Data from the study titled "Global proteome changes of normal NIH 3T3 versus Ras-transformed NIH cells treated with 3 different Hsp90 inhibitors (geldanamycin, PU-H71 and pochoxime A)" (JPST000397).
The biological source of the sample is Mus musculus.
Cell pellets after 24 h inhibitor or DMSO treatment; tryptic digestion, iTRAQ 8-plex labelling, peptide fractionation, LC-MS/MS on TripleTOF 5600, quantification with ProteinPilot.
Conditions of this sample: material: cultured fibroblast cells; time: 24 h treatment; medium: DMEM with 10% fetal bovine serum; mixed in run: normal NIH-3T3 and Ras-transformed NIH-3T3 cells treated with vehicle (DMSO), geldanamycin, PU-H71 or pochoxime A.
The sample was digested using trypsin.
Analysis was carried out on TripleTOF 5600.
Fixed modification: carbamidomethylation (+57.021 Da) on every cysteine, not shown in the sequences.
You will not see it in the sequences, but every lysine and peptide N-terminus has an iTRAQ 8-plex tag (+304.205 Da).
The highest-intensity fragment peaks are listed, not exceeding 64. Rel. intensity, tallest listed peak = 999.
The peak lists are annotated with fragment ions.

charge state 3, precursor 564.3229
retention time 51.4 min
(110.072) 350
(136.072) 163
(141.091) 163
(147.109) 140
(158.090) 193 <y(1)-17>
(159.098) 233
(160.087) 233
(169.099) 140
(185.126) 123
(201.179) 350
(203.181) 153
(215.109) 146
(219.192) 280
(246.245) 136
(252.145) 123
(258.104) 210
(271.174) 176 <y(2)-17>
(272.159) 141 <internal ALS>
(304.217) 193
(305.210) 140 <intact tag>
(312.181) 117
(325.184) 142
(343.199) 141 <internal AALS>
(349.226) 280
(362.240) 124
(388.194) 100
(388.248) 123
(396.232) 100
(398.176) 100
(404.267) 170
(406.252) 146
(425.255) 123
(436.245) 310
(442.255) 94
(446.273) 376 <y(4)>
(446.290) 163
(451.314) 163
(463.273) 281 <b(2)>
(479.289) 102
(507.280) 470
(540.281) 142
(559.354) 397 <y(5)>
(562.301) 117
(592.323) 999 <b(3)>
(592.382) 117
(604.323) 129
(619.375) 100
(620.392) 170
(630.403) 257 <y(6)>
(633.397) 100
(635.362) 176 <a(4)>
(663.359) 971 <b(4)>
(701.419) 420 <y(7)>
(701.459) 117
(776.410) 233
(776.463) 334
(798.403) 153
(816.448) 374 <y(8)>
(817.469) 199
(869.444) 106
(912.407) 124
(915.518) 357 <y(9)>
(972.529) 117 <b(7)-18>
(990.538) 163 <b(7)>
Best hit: TGEAIVDAALSALR
Conf.: 99%
PTMs: only the fixed ones; Molecular formula: C66[13C]7H127N20[15N]O24; Precursor error: -5.9 ppm; Matched intensity: 41%; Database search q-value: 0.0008; Protein: Protein disulfide-isomerase A6 (Pdia6, Q922R8); Residues: 119-132; Protein's organism: Mus musculus; Neutral mass: 1689.947 Da